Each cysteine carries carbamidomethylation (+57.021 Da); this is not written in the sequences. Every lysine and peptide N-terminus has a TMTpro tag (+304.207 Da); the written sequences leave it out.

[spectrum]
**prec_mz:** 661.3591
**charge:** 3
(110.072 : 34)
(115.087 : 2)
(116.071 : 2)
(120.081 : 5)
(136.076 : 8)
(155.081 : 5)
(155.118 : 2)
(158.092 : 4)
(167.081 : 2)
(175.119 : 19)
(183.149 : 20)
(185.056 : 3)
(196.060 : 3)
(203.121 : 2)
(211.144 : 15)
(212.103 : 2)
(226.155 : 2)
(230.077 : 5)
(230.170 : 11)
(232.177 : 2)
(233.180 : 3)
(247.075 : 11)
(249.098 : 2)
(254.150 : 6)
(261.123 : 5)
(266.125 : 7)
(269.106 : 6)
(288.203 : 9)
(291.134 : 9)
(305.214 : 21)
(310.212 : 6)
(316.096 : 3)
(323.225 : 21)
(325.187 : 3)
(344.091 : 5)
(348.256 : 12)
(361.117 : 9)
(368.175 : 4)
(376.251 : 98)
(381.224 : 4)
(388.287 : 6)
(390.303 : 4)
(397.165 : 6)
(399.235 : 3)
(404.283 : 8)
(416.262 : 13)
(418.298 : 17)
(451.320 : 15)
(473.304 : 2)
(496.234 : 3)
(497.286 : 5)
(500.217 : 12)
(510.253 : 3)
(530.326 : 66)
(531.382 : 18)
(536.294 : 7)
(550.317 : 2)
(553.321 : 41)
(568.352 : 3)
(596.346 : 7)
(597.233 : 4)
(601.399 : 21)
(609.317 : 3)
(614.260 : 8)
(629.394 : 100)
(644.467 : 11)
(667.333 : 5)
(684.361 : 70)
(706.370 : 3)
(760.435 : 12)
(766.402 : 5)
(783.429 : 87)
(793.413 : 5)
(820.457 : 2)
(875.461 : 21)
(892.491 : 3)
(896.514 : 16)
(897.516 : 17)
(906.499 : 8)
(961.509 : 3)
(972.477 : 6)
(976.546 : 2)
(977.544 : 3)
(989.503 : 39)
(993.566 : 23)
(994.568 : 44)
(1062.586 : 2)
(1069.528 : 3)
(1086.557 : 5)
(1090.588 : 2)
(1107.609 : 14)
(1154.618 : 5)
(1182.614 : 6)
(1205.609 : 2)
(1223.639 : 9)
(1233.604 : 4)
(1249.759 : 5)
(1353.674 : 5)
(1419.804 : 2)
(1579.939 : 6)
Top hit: APGVMDNPLVMHQLR (0.99)
Elemental formula: C80[13C]7H145N23[15N]2O23S2 | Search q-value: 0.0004 | Order taken from the database: none
Assigned peaks:
immonium H 110.072
int PG 155.081
y1-NH3 158.092
y1 175.119
int PL-CO 183.149
int PL 211.144
int NP 212.103
int DN 230.077
int MD 247.075
int PGV 254.150
int HQ 266.125
int MH 269.106
y2 288.203
cleaved tag 305.214
int PLV 310.212
int NPL 325.187
a1 348.256
int MDN 361.117
int VMH 368.175
b1 376.251
int MHQ 397.165
y3-NH3 399.235
y3 416.262
b2 473.304
int VMHQ 496.234
y8 2+ 497.286
int PGVMD 500.217
b3 530.326
y4-NH3 536.294
y4 553.321
a4 601.399
int PGVMDN 614.260
b4 629.394
y5-NH3 667.333
y5 684.361
int PLVMHQ 706.370
b5 760.435
y6-NH3 766.402
y6 783.429
b6 875.461
y7 896.514
y7 M+1 897.516
a7 961.509
b7-NH3 972.477
y8-NH3 976.546
b7 989.503
y8 993.566
b8-NH3 1069.528
b8 1086.557
y9-NH3 1090.588
y9 1107.609
b9-NH3 1182.614
y10-NH3 1205.609
y11 1353.674

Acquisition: Sampled organism(s): Python bivittatus. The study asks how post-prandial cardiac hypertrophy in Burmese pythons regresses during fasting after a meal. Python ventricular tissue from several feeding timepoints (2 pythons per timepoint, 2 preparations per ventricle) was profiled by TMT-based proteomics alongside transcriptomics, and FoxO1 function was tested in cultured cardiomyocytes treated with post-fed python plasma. Experimental condition: material: heart ventricle tissue; mixed: pooled feeding timepoints (TMT multiplex). The sample was digested using trypsin. The instrument used was Q Exactive HF-X. These are deconvoluted peaks, so an ion of higher charge, the precursor included, can appear at its 1+ m/z.